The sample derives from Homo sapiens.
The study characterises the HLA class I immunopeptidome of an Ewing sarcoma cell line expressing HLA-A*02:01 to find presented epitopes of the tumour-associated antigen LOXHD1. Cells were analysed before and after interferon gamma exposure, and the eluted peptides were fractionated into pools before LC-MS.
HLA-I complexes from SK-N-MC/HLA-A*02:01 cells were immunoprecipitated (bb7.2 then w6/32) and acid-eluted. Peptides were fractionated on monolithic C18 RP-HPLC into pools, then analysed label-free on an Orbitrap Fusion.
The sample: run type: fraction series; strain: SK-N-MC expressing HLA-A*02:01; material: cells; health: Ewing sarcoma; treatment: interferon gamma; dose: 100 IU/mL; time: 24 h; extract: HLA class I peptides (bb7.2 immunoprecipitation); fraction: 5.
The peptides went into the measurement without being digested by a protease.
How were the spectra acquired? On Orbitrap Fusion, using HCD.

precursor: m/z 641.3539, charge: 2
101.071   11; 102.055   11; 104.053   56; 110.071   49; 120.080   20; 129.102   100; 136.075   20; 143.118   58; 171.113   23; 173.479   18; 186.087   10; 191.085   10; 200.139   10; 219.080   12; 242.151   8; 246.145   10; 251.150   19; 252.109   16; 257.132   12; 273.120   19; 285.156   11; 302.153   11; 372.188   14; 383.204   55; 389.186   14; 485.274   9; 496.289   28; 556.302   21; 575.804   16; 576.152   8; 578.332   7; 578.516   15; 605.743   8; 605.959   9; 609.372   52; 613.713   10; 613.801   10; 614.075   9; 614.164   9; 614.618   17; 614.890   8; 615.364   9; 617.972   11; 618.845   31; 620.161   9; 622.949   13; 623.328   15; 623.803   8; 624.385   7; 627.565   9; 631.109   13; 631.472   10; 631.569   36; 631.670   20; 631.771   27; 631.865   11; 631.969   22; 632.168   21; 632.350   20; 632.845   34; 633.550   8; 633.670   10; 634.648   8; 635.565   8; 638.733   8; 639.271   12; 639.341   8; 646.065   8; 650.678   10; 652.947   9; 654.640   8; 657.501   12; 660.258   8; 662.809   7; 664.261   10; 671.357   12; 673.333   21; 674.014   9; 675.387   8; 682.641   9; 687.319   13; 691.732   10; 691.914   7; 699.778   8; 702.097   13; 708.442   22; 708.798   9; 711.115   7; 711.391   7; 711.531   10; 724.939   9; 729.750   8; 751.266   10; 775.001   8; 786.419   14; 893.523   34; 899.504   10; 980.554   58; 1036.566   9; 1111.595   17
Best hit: GLMSGQVIIHNI, confident, 99%
Protein: WD repeat-containing protein 36 (WDR36, Q8NI36)
Stretches of unproven order: G1-L2, G5-Q6
Interpreted peaks: 101.071 (immonium Q), 104.053 (immonium M), 110.071 (immonium H), 143.118 (a2), 171.113 (b2), 246.145 (y2), 273.120 (internal-SGQ), 285.156 (internal-GQV), 302.153 (b3), 372.188 (internal-SGQV), 383.204 (y3), 389.186 (b4), 496.289 (y4), 556.302 (y10²⁺), 575.804 (b11²⁺), 609.372 (y5), 632.350 (prec-H2O²⁺), 632.845 (prec-NH3²⁺), 673.333 (b7), 708.442 (y6), 786.419 (b8), 893.523 (y8), 899.504 (b9), 980.554 (y9), 1036.566 (b10), 1111.595 (y10)